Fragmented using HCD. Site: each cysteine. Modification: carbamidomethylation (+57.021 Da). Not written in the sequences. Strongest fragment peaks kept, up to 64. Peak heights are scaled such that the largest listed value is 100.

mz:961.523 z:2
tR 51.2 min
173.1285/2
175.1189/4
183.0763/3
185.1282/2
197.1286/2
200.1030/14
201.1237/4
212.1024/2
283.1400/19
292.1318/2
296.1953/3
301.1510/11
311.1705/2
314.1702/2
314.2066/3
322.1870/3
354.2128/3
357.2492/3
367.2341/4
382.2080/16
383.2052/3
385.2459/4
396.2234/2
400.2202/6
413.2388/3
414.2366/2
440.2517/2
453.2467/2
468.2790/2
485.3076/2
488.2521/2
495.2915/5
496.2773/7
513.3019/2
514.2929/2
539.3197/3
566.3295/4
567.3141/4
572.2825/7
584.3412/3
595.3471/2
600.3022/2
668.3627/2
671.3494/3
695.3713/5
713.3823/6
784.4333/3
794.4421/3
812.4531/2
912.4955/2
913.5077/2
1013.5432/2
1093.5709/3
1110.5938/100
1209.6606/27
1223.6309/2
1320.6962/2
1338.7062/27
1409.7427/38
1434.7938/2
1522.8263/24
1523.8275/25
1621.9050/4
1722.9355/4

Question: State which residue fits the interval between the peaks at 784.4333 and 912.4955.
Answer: The spacing of 128.0622 matches glutamine (Q), whose residue mass is 128.0586.

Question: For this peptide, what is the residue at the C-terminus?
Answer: Arginine [R].

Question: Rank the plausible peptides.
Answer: AQTVLAEVPTQLVSYFR (very strong)

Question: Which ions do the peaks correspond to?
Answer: 173.13 [TV-CO internal], 175.12 [y1], 183.08 [b2-NH3], 185.13 [LA internal], 197.13 [VP internal], 200.10 [b2], 201.12 [TV internal], 283.14 [b3-H2O], 296.20 [TVL-H2O internal], 301.15 [b3], 314.17 [LAE internal], 314.21 [TVL internal], 322.19 [y2], 382.21 [b4-H2O], 385.25 [TVLA internal], 400.22 [b4], 413.24 [VLAE internal], 440.25 [PTQL internal], 485.31 [a5], 495.29 [b5-H2O], 496.28 [b5-NH3], 513.30 [b5], 539.32 [PTQLV internal], 566.33 [b6-H2O], 567.31 [b6-NH3], 572.28 [y4], 584.34 [b6], 671.35 [y5], 695.37 [b7-H2O], 713.38 [b7], 784.43 [y6], 794.44 [b8-H2O], 812.45 [b8], 912.50 [y7], 1013.54 [y8], 1093.57 [y9-NH3], 1110.59 [y9], 1209.66 [y10], 1320.70 [y11-H2O], 1338.71 [y11], 1409.74 [y12], 1522.83 [y13], 1523.83 [y13 iso1], 1621.91 [y14], 1722.94 [y15]

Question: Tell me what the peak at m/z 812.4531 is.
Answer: m/z 812.4531 corresponds to b8, i.e. the first 8 residues (AQTVLAEV), charge 1+.

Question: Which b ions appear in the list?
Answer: b2, b3, b4, b5, b6, b7 and b8.

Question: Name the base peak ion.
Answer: The ion y9 gives the peak at m/z 1110.5938; it corresponds to the last 9 residues (PTQLVSYFR), charge 1+.

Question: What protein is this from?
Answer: Copine-1 (CPNE1, Q99829), residues 498 to 514.